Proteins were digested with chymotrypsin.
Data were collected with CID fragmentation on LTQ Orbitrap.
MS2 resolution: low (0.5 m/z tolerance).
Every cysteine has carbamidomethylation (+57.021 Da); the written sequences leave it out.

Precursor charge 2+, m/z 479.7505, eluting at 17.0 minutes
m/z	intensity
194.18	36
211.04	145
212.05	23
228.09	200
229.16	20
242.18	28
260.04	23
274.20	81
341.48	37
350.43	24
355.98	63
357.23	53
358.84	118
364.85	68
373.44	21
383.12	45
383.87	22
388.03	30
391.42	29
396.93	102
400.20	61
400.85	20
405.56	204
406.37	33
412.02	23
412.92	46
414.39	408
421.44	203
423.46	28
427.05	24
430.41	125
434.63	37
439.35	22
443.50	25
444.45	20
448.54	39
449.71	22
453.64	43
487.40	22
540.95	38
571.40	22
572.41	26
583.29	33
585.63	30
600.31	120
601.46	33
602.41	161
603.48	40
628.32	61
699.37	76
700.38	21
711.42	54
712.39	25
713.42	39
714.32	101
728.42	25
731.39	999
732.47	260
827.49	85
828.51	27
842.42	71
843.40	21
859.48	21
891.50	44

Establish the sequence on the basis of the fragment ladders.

For precursor m/z 479.7505 and charge 2+: neutral mass 957.486 Da.

y ladder, read from the C-terminal end, beginning with water plus a proton (19.018):
y 487.40: +468.38 = a stretch of undetermined residues
y 602.41: +115.01 = D
y 731.39: +128.98 = E
y 859.48: +128.09 = K/Q
Intact peptide (MH+) less the final y ion: 99.01 = V

From a start of one proton (1.007), the b ions read from the N-terminal end:
b2 228.09: +227.08 = a gap (could be A + R, or K/Q + V, or L/I + N, in either order)
b3 357.23: +129.14 = E
b5 628.32: +271.09 = a gap (could be D + R, in either order)
b6 699.37: +71.05 = A
b7 827.49: +128.12 = K/Q
Subtracting water and the last b ion from MH+: 112.99 = L/I

The complement of y 487.40 lies 156.22 from b 628.32: R

Sequence matched: VQEDRAQL (theoretical mass 957.488 Da). The mass differences alone cannot distinguish L from I or K from Q.

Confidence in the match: 0.99
Interpreted peaks: 211.04 [b2-NH3], 228.09 [b2], 242.18 [y2-H2O], 357.23 [b3], 414.39 [b7++], 421.44 [y7-H2O++], 430.41 [y7++], 487.40 [y4], 600.31 [a5], 602.41 [y5], 603.48 [y5 M+1], 628.32 [b5], 699.37 [b6], 700.38 [b6 M+1], 713.42 [y6-H2O], 714.32 [y6-NH3], 731.39 [y6], 732.47 [y6 M+1], 827.49 [b7], 828.51 [b7 M+1], 842.42 [y7-NH3], 843.40 [y7-NH3 M+1], 859.48 [y7]